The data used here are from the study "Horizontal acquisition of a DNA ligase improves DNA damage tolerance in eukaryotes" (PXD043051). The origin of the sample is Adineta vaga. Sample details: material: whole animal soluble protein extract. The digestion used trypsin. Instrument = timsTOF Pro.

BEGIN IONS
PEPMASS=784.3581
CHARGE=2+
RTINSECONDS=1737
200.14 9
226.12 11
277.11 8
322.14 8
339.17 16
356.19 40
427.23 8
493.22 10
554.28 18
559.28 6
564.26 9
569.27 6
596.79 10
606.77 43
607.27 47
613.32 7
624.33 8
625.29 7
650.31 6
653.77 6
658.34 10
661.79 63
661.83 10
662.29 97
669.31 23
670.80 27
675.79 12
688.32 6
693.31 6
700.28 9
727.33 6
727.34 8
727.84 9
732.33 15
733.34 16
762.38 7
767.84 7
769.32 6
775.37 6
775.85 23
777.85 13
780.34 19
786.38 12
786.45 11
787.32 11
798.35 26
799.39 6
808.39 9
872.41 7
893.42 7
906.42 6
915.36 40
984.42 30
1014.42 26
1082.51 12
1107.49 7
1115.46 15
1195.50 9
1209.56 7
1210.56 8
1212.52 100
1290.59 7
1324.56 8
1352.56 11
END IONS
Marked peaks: y4 (554.28), y5 +D (669.31), y6 +E (798.35), y7 +W (984.42), y8 +M (1115.46), y9 +P (1212.52), y9++ (606.77), y10++ +Q (670.80), y11++ +I (727.34), b3 +NIQ (356.19), b8 (1014.42), y6-H2O (780.34), y9-NH3 (1195.50), y10-H2O++ (661.79), y10-NH3++ (662.29), b3-NH3 (339.17), a2 (200.14), precursor-NH3++ (775.85), int. QP (226.12), y9++ M+1 (607.27), y11++ M+1 (727.84)
Hits:
#1 NIQPMWEDQHNR (confidence 0.99)
Modified residues: none
Chemical formula: C66H98N22O21S
Theoretical neutral mass: 1566.6998 Da
Precursor mass error: +1.2 ppm
Share of listed intensity explained: 63%
Cleavages seen: 8 of 11
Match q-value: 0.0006
Measured neutral mass: 1566.702 Da
Stretches of unproven order: Q9-R12